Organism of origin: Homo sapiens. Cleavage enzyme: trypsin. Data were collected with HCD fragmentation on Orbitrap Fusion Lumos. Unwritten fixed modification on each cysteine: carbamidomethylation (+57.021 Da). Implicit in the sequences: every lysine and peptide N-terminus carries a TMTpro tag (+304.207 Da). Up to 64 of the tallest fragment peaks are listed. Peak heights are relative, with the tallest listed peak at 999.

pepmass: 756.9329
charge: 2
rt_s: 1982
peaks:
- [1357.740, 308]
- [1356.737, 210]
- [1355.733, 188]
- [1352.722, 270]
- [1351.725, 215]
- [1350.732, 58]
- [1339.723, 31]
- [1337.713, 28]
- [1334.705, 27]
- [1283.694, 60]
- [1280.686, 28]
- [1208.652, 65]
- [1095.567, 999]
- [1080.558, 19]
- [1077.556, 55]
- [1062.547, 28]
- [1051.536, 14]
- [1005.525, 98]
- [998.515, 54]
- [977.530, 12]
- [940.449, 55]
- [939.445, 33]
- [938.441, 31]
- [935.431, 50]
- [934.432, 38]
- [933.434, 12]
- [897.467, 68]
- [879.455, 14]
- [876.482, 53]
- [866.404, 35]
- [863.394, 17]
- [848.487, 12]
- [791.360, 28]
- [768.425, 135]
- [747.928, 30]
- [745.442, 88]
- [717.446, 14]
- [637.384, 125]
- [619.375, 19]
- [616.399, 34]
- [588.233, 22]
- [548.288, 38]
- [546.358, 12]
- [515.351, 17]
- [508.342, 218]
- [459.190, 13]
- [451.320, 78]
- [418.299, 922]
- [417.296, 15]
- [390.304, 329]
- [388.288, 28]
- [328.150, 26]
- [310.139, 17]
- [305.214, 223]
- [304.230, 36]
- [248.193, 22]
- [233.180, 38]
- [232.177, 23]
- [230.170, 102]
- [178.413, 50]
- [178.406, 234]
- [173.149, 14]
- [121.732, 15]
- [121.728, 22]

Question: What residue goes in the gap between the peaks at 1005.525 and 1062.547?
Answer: The two peaks differ by 57.022; this matches glycine (G), residue mass 57.021.

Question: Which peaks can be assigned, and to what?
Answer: intact tag = 305.214 | int(PTE-H2O) = 310.139 | int(PTE) = 328.150 | a_1 = 390.304 | b_1 = 418.299 | y_1 = 451.320 | int(PTEM) = 459.190 | y_2 = 508.342 | b_2 = 515.351 | y_7^2 = 548.288 | int(PTEME) = 588.233 | b_3 = 616.399 | y_3-H2O = 619.375 | y_3 = 637.384 | a_4 = 717.446 | b_4 = 745.442 | precursor-H2O^2 = 747.928 | y_4 = 768.425 | a_5 = 848.487 | b_5 = 876.482 | y_5-H2O = 879.455 | y_5 = 897.467 | a_6 = 977.530 | y_6 = 998.515 | b_6 = 1005.525 | b_7 = 1062.547 | y_7-H2O = 1077.556 | y_7 = 1095.567

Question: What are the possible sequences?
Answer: LPTEMEGK
Estimated confidence: secure
Lower-ranked matches: none found